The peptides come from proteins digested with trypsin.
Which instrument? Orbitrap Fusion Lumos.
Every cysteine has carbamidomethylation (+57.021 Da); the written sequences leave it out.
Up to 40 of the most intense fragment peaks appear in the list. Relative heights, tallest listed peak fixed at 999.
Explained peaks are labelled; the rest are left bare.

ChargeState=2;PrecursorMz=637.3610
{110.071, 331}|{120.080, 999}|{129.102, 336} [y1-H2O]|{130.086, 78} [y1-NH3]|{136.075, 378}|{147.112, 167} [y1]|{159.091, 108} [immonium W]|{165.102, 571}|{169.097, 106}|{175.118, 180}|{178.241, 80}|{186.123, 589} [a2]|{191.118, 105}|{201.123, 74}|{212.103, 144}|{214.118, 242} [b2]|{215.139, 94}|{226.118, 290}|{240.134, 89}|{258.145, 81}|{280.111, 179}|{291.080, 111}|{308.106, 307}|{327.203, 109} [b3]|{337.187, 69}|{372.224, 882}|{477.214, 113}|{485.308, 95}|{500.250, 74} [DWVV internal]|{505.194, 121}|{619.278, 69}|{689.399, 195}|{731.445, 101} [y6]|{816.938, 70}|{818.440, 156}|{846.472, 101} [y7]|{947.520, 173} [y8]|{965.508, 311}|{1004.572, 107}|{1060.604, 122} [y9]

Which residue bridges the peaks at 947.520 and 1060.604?
With a residue mass of 113.084, leucine or isoleucine (L/I) matches the gap of 113.084.

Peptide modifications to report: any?
Nope.

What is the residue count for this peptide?
Length: 11 residues.

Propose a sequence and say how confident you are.
NVLTDWVVISK
Confidence: firm
Next best: none

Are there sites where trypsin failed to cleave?
Count: 0.

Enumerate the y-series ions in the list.
y1, y6, y7, y8 and y9.